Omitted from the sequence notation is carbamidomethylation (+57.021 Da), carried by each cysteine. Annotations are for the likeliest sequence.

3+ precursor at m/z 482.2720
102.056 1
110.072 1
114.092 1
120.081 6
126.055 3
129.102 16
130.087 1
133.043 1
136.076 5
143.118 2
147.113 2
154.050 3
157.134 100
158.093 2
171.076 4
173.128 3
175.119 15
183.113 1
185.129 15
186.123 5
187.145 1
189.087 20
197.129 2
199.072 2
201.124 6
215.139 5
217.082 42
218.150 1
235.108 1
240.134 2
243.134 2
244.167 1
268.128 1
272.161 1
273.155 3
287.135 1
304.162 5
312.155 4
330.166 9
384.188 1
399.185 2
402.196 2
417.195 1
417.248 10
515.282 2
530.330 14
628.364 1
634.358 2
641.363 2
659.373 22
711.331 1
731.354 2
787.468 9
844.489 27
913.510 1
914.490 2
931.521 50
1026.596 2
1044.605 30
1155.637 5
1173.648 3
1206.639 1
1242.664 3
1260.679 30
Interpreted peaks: 175.119 is y1 | 304.162 is y2 | 417.248 is y3 | 530.330 is y4 | 659.373 is y5 | 787.468 is y6 | 844.489 is y7 | 931.521 is y8 | 1044.605 is y9 | 1173.648 is y10 | 1260.679 is y11 | 185.129 is b2 | 272.161 is b3 | 158.093 is y1-17 | 287.135 is y2-17 | 641.363 is y5-18 | 913.510 is y8-18 | 914.490 is y8-17 | 1026.596 is y9-18 | 1155.637 is y10-18 | 1242.664 is y11-18 | 157.134 is a2 | 244.167 is a3 | 173.128 is int(IS-28) | 183.113 is int(IS-18) | 186.123 is int(GK) | 189.087 is int(SE-28) | 199.072 is int(SE-18) | 201.124 is int(IS) | 215.139 is int(EL-28) | 217.082 is int(SE) | 243.134 is int(EL) | 273.155 is int(SGK) | 312.155 is int(ISE-18) | 330.166 is int(ISE) | 402.196 is int(SGKE) | 417.195 is int(SELS) | 102.056 is imm. E
Proposed sequence: AISELSGKEILER
Certainty: secure, 99%
Chemical formula: C62H109N17O22
Calculated mass: 1443.7933 Da
Precursor mass error: +0.6 ppm
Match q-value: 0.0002
Source protein: RRM domain-containing protein (BJF96_g2511, A0A2J8FCL4)
Species: Verticillium dahliae
Measured neutral mass: 1443.794 Da

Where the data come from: Origin (species): Verticillium dahliae JR2. Sample conditions: strain: JR2; material: mycelium; medium: potato dextrose medium; time: 5 days growth; extract: GFP-Trap pull-down eluate. Protease: trypsin. Data were collected on Q Exactive HF. Charge deconvolution was applied to those fragments whose charge was readable.